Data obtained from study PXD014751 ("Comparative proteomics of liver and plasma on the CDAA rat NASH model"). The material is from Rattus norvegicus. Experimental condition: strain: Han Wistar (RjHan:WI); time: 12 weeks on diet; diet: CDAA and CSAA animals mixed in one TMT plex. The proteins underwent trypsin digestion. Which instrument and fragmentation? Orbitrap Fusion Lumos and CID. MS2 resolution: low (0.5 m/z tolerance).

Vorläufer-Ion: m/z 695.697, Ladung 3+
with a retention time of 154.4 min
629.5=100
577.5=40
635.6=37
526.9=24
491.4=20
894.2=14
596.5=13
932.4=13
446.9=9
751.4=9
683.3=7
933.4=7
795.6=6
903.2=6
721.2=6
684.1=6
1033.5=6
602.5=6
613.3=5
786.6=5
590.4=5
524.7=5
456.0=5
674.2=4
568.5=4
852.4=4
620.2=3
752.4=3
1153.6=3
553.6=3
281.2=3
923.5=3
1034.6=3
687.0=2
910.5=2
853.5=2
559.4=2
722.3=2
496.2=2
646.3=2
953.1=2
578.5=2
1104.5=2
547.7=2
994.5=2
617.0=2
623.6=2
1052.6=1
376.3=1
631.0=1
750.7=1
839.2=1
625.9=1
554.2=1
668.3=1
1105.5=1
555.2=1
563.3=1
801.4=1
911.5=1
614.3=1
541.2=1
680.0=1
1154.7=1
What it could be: {"[TMT6plex]-SAPQPSLAATPNPGASQVY": 0.90}
Formula: C89[13C]4H146N23[15N]O30
Explained intensity: 46%
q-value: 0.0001
Taxon: Rattus norvegicus
Stretches of unproven order: S1-Q4, P5-L7, P11-N12, P13-A15, S16-Q17, V18-Y19
Assignments: 281.2 [y2] | 446.9 [b7-H2O^2] | 491.4 [b8^2] | 496.2 [y4] | 526.9 [b9^2] | 577.5 [b10^2] | 596.5 [b4-NH3] | 613.3 [b4] | 614.3 [b4 isotope] | 721.2 [y7] | 722.3 [y7 isotope] | 751.4 [b14-H2O^2 or b14-NH3^2] | 786.6 [b15-H2O^2] | 795.6 [b15^2] | 894.2 [b17-H2O^2] | 903.2 [b17^2] | 910.5 [b7] | 911.5 [b7 isotope] | 932.4 [y9] | 933.4 [y9 isotope] | 1033.5 [y10] | 1153.6 [b10] | 1154.7 [b10 isotope]